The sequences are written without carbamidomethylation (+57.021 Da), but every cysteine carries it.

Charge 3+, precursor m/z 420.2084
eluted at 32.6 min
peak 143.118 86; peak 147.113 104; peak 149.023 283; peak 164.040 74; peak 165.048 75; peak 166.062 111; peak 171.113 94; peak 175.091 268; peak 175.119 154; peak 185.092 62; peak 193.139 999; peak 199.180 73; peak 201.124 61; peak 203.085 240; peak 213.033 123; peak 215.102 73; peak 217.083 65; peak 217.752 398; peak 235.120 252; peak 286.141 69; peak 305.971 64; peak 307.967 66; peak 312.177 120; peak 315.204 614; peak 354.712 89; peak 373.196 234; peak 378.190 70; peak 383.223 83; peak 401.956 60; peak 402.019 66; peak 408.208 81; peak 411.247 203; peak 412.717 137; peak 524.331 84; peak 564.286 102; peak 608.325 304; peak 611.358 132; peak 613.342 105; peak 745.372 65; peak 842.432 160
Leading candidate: MAVDPHSLSSSK
Assignment confidence: 0.99
PTMs: none
Chemical formula: C52H87N15O19S
Monoisotopic mass: 1257.6023 Da
Share of listed intensity explained: 26%
Cleavages seen: 7 of 11
From protein: Calbindin 2, (Calretinin) (calb2b, Q6PC56)
Protein positions: 231-242
Protein's organism: Danio rerio
Observed mass: 1257.603 Da
Order not fixed by the main ion series: V3-D4, S7-L8
Assignments:
peak 143.118 86 = unknown; peak 147.113 104 = y1; peak 149.023 283 = unknown; peak 164.040 74 = unknown; peak 165.048 75 = unknown; peak 166.062 111 = unknown; peak 171.113 94 = unknown; peak 175.091 268 = a2; peak 175.119 154 = unknown; peak 185.092 62 = unknown; peak 193.139 999 = unknown; peak 199.180 73 = unknown; peak 201.124 61 = unknown; peak 203.085 240 = b2; peak 213.033 123 = unknown; peak 215.102 73 = unknown; peak 217.083 65 = unknown; peak 217.752 398 = unknown; peak 235.120 252 = unknown; peak 286.141 69 = int AVD; peak 305.971 64 = unknown; peak 307.967 66 = unknown; peak 312.177 120 = unknown; peak 315.204 614 = unknown; peak 354.712 89 = unknown; peak 373.196 234 = y7²⁺; peak 378.190 70 = unknown; peak 383.223 83 = unknown; peak 401.956 60 = unknown; peak 402.019 66 = unknown; peak 408.208 81 = y4; peak 411.247 203 = unknown; peak 412.717 137 = y8-H2O²⁺; peak 524.331 84 = unknown; peak 564.286 102 = y11²⁺; peak 608.325 304 = y6; peak 611.358 132 = unknown; peak 613.342 105 = unknown; peak 745.372 65 = unknown; peak 842.432 160 = y8

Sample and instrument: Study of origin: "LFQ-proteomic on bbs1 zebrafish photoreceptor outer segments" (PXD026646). Sample species: Danio rerio. Sample details: material: photoreceptor outer segments (retina); genotype: bbs1 knockout; time: adult, 5 months; extract: sucrose gradient enriched outer segments. Proteolytic enzyme: trypsin. Mass spectrometer: Q Exactive HF. Fragmentation method: HCD.